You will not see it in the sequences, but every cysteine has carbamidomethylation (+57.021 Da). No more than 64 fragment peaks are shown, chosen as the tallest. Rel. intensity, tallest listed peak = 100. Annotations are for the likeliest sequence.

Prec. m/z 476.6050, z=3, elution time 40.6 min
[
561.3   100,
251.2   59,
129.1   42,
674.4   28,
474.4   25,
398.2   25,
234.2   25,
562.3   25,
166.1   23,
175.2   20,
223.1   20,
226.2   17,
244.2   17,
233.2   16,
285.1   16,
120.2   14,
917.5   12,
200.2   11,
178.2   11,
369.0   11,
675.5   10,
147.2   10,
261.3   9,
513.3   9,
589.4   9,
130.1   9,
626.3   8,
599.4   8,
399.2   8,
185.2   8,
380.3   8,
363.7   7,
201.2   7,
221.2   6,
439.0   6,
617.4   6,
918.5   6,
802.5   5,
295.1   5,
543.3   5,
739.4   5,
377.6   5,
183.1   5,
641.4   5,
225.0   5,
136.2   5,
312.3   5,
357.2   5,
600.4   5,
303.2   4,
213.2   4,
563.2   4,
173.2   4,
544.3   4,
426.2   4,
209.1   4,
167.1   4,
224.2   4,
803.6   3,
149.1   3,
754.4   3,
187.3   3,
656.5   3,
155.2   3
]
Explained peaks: {"y1 +R": 175.2, "y3++ +LE": 209.1, "y4 +G": 474.4, "y5 +S": 561.3, "y6 +I": 674.4, "y7 +K": 802.5, "y8 +D": 917.5, "y10++ +FL": 589.4, "b2 +LH": 251.2, "b3 +F": 398.2, "b5 +LD": 626.3, "b6 +K": 754.4, "y5-H2O": 543.3, "y6-H2O": 656.5, "b2-H2O": 233.2, "b3-H2O": 380.3, "b6-H2O++": 369.0, "a2": 223.1, "imm. F": 120.2, "y5 13C": 562.3, "y6 13C": 675.5, "y7 13C": 803.6, "y8 13C": 918.5}
ID: LHFLDKISGLER (confident)
PTMs: none
Calculated mass: 1426.7932 Da
Precursor error: -0.1 ppm
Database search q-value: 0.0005

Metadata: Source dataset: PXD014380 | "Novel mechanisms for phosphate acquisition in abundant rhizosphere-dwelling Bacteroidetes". The sample originates from Flavobacterium sp. 316. Experimental condition: strain: DSM2064 (UW101); treatment: phosphate replete; dose: 1.4 mM KH2PO4; medium: Minimal A medium with glucose. Proteolysis was carried out with trypsin. Instrument = Orbitrap Fusion ETD. Fragment masses are of low resolution, good to about 0.5 m/z.